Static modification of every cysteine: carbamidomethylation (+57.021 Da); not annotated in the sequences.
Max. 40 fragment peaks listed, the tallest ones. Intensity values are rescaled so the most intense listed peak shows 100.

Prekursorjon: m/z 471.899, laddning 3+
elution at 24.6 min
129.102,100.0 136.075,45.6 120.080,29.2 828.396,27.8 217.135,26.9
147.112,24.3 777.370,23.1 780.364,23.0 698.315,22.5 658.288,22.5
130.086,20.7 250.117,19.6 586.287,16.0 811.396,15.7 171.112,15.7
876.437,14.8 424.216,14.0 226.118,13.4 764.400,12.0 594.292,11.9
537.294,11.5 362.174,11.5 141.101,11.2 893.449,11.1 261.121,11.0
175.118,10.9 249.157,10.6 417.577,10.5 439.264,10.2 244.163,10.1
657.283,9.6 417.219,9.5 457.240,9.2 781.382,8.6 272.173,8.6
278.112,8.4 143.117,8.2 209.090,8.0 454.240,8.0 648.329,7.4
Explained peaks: imm F = 120.08, y1-H2O+ = 129.10, y1-NH3+ = 130.09, imm Y = 136.08, y1+ = 147.11, b2-H2O+ = 226.12, b4++ = 261.12, y5++ = 362.17, y3+ = 457.24, y4+ = 586.29, y6+ = 780.36, b7+ = 828.40, y7+ = 893.45
Interpretation: DKNYIGHEYFK, 0.99
Mods: none
Molecular formula: C66H92N16O19
From protein: NADH dehydrogenase [ubiquinone] 1 alpha subcomplex subunit 10, mitochondrial (nuo-4, Q21233)
Location: 193-203
Organism: Caenorhabditis elegans
Neutral mass: 1412.675 Da

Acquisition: The sample originates from Caenorhabditis elegans. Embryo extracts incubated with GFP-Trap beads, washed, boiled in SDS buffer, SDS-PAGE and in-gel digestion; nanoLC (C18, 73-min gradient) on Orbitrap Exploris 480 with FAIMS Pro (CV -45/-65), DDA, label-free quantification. Recorded for this sample: material: embryos; treatment: heat stress (26 °C); extract: GFP-Trap immunoprecipitation. The protease here was trypsin. Tandem mass spectra were obtained on Orbitrap Exploris 480 by means of HCD fragmentation.